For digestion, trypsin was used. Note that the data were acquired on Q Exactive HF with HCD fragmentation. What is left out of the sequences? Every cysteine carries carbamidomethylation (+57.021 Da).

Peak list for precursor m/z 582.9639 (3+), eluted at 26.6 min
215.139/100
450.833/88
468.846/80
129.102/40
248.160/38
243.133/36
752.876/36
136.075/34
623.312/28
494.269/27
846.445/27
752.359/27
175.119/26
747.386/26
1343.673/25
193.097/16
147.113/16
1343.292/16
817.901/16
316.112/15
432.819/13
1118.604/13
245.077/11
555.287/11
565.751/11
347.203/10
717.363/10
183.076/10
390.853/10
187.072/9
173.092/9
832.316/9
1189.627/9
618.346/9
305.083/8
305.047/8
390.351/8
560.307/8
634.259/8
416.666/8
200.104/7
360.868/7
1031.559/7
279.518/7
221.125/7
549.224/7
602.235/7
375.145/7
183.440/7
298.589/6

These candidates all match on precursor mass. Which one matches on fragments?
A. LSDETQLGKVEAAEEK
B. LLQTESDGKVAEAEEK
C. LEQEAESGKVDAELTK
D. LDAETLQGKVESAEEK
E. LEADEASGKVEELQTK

It is E, LEADEASGKVEELQTK.

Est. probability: 99%
Labelled peaks: y_1-H2O = 129.102, y_1 = 147.113, a_2 = 215.139, b_2 = 243.133, y_2 = 248.160, int. EAD = 316.112, y_5 = 618.346, y_13 2+ = 717.363, y_6 = 747.386, y_14 2+ = 752.876, y_7 = 846.445, y_9 = 1031.559, y_10 = 1118.604, y_11 = 1189.627